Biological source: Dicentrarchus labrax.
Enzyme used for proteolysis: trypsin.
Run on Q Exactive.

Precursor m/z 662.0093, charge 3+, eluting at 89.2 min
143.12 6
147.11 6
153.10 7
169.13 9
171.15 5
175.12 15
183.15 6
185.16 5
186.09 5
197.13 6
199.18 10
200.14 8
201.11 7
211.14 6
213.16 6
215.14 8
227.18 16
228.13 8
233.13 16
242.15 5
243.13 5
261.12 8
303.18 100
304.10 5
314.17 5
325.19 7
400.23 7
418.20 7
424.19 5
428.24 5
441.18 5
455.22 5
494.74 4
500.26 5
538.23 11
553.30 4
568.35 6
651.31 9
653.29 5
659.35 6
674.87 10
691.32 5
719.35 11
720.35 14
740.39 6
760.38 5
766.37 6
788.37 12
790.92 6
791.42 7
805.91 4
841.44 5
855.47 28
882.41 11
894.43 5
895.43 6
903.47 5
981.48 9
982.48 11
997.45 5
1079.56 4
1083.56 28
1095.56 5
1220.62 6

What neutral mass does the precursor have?
The value is 1983.006 Da, the product of (m/z − 1.00728) and 3.

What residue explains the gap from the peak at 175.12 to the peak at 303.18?
Difference 128.06, in line with glutamine (Q) (residue mass 128.06).

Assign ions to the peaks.
175.12 y1 +R, 303.18 y2 +Q, 418.20 y3 +N(deam), 659.35 y5 +QL, 855.47 y7 +PV, 428.24 y7 2+, 1083.56 y9 +PM, 1220.62 y10 +H, 805.91 y13 2+ +YNI, 211.14 b2 +IP, 651.31 b5 +YYN, 981.48 b8-NH3, 183.15 a2, 325.19 PVQ internal, 424.19 PYY internal, 441.18 YYN internal, 538.23 PYYN internal, 553.30 PVQLN(deam) internal, 788.37 PYYNIH internal, 982.48 b8-NH3 iso1

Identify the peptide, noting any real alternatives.
IPYYNIHPMPVQLN(deam)QR - 0.98

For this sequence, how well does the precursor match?
The calculated m/z is 662.0085, so the error is +1.2 ppm.

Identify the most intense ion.
m/z 303.18 represents y2, namely the last 2 residues (QR), charge 1+.

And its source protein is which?
GDH/6PGL endoplasmic bifunctional protein (h6pd, A0A8P4G5N0), residues 646 to 661.

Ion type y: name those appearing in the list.
y1, y2, y3, y5, y7, y9, y10 and y13.